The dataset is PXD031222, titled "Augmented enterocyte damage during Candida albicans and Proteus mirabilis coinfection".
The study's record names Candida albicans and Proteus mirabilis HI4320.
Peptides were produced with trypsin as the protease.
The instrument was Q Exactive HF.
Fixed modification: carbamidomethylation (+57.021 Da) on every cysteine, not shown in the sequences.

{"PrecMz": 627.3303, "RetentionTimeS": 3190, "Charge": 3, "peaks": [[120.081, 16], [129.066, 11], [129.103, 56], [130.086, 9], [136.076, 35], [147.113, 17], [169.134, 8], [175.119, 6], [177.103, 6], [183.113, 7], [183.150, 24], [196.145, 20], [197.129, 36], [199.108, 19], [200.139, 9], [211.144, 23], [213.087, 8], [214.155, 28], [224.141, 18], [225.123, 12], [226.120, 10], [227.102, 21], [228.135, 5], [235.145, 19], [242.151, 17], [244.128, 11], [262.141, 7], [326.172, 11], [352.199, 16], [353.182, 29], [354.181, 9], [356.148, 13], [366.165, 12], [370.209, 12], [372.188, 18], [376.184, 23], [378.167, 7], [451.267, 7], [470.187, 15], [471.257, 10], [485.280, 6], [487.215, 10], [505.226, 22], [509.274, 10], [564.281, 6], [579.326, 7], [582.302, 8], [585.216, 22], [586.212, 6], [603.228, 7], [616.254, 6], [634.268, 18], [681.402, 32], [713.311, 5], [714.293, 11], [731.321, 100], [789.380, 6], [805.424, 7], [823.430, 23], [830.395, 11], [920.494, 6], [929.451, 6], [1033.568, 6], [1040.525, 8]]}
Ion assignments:
y1 +K	147.113
y2 +D	262.141
y3 +N	376.184
y4 +E	505.226
y5 +E	634.268
y6 +P	731.321
y6++	366.165
y7 +V	830.395
y9 +PL	1040.525
b2 +QL	242.151
b3 +Q	370.209
y1-H2O	129.103
y1-NH3	130.086
y2-H2O	244.128
y4-H2O	487.215
y5-H2O	616.254
y6-H2O	713.311
y6-NH3	714.293
b2-H2O	224.141
b2-NH3	225.123
b3-H2O	352.199
b3-NH3	353.182
b4-H2O	451.267
b5-NH3	509.274
b6-H2O	579.326
b8-NH3	823.430
b10-NH3	1033.568
a2	214.155
int. GA	129.066
int. VP-CO	169.134
int. PL-CO	183.150
int. VP	197.129
int. PE-CO	199.108
int. AK	200.139
int. PL	211.144
int. DP	213.087
int. PE	227.102
int. QV	228.135
int. DPL	326.172
int. PEE	356.148
int. GAKD	372.188
int. PEEN	470.187
int. PEEND	585.216
Suggested sequence: QLQVGAKDPLVPEENDK
Certainty: 99%
PTMs: none
Calculated monoisotopic mass: 1878.9687 Da
Precursor mass error: +0.2 ppm
Matched intensity: 76%
Backbone bonds with an ion: 10 of 16
Protein: DNA-directed RNA polymerase subunit omega (rpoZ, B4EZA3)
Location: 29-45
Observed mass: 1878.969 Da
Order not shown by the fragments: Q1-L2, V4-D8, P9-L10